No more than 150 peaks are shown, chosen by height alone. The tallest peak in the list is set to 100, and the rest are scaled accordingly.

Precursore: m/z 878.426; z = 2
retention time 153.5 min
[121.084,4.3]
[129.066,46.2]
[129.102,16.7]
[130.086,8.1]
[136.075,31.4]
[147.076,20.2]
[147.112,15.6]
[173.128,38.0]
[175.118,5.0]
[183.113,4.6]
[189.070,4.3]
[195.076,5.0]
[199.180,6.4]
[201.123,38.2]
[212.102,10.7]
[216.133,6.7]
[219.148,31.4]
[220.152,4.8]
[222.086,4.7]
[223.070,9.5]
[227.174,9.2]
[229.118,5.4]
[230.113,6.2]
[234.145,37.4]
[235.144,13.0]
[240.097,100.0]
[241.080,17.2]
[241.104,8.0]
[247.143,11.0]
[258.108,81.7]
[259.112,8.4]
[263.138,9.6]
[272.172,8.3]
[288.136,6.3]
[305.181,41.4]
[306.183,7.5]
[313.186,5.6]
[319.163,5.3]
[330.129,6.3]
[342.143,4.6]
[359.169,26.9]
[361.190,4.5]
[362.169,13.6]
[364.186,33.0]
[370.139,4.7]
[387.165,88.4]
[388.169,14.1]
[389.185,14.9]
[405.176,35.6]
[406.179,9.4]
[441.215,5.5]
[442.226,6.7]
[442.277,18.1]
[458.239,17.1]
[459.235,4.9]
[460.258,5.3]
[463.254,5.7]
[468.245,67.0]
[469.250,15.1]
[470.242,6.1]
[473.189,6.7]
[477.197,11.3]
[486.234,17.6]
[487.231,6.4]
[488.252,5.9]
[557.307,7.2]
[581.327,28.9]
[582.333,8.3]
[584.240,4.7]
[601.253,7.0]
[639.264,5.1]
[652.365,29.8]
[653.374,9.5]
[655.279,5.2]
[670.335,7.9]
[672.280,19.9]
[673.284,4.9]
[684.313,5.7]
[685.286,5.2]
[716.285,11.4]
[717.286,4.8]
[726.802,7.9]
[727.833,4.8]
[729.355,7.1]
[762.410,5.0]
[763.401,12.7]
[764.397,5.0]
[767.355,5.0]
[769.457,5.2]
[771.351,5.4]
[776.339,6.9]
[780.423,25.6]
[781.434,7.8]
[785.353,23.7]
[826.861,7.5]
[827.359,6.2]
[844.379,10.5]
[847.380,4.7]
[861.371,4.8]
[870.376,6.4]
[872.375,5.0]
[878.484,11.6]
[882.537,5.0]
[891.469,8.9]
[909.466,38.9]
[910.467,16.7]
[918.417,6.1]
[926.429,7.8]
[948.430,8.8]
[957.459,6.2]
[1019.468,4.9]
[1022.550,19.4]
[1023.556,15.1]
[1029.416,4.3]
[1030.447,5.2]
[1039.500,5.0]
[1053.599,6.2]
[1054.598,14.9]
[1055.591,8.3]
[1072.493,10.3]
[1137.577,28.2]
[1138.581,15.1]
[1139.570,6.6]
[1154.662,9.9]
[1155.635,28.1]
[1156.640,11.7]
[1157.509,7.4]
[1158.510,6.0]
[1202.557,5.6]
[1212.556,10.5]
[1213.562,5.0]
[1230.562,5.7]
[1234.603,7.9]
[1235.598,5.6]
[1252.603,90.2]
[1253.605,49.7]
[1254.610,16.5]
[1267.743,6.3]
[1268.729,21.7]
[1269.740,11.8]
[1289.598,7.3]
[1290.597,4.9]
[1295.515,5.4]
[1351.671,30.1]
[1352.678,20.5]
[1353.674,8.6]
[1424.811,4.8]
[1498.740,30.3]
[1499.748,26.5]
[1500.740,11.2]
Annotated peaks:
129.10: y1-H2O
130.09: y1-NH3
136.08: imm(Y)
147.11: y1
201.12: internal-DL-CO
216.13: y2-H2O
219.15: internal-FV-CO
220.15: internal-FV-CO 13C
229.12: internal-DL
230.11: a2
234.15: y2
240.10: b2-H2O
241.08: b2-NH3
247.14: internal-FV
258.11: b2
259.11: b2 13C
305.18: y3
306.18: y3 13C
313.19: internal-QAL
330.13: internal-VDD
362.17: internal-FVD
387.17: b3-H2O
388.17: b3-H2O 13C
405.18: b3
406.18: b3 13C
442.23: internal-LEQA
468.25: y4
469.25: y4 13C
473.19: internal-DDLE
477.20: internal-FVDD
486.23: b4-H2O
581.33: y5
582.33: y5 13C
652.37: y6
653.37: y6 13C
716.29: b6-H2O
717.29: b6-H2O 13C
762.41: y7-H2O
763.40: y7-NH3
780.42: y7
781.43: y7 13C
847.38: b7
909.47: y8
910.47: y8 13C
1022.55: y9
1023.56: y9 13C
1137.58: y10
1138.58: y10 13C
1157.51: b10-H2O
1158.51: b10-H2O 13C
1234.60: y11-H2O
1235.60: y11-H2O 13C
1252.60: y11
1253.61: y11 13C
1254.61: y11 13C2
1351.67: y12
1352.68: y12 13C
1353.67: y12 13C2
1498.74: y13
1499.75: y13 13C
1500.74: y13 13C2
Ranking: {"EQFVDDLEQALYASK": "almost certain, 99%"}
Calculated monoisotopic mass: 1754.8363 Da | Cleavages seen: 13 of 14 | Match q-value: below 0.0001 | From protein: 6-phosphogluconate dehydrogenase, decarboxylating 1 (GND1, P38720) | Taxon: Saccharomyces cerevisiae | Measured neutral mass: 1754.837 Da | Order not shown by the fragments: E1-Q2

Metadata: Sample source (organism): Saccharomyces cerevisiae. The study tests an affinity resin built from a high-affinity ubiquitin-binding domain (OtUBD) for enriching ubiquitylated proteins from budding yeast lysates. One experiment compares OtUBD resin with a control resin under native and denaturing lysis. A second compares OtUBD-enriched ubiquitylomes of wild-type yeast with E3 ligase deletion strains (bre1Δ, pib1Δ) by label-free quantitation. Conditions of this sample: material: whole cell lysate, affinity pulldown eluate; medium: YPD; time: mid-exponential phase. Proteins were digested with trypsin. Instrument = Q Exactive.